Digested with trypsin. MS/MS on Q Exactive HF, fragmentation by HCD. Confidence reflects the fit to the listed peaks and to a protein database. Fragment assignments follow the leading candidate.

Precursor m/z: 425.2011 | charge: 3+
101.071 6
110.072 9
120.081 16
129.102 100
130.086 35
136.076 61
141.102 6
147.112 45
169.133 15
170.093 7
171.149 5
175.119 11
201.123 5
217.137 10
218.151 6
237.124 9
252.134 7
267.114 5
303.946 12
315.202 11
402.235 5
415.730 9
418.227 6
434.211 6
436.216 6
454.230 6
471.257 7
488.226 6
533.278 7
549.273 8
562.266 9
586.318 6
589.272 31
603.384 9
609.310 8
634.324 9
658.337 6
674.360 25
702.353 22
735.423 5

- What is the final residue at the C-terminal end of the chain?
  K, that is, lysine.

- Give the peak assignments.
  129.102 is y(1)-H2O | 130.086 is y(1)-NH3 | 136.076 is Y immonium | 147.112 is y(1) | 201.123 is y(2)-NH3 | 218.151 is y(2) | 315.202 is y(3) | 402.235 is y(4) | 549.273 is b(5) | 562.266 is y(5)

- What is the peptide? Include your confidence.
  KSM(+15.99)SVYC(+57.02)SPAK (prob. 0.99)